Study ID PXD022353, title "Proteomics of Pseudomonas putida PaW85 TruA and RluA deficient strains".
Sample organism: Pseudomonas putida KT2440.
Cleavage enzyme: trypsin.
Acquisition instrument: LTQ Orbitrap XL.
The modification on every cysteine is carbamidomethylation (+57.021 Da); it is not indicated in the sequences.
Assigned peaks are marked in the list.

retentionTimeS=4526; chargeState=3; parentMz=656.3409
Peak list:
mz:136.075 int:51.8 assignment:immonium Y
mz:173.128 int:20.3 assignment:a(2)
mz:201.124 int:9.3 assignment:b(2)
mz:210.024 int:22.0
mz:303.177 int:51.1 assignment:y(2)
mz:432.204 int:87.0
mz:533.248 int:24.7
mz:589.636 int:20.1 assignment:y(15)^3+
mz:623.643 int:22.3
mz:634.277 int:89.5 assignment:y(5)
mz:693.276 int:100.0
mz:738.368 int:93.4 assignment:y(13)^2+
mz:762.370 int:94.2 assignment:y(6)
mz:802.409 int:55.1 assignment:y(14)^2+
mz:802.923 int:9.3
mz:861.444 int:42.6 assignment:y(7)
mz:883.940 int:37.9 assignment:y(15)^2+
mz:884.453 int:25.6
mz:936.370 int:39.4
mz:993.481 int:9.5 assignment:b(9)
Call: VTYKSEGVEIVKSDEQR
Confidence: 0.99
Modifications: none
Chemical formula: C84H139N23O31
Calculated mass: 1966.0007 Da
Error: +0.1 ppm
Share of listed intensity explained: 64%
Protein's organism: Pseudomonas putida
Observed mass: 1966.001 Da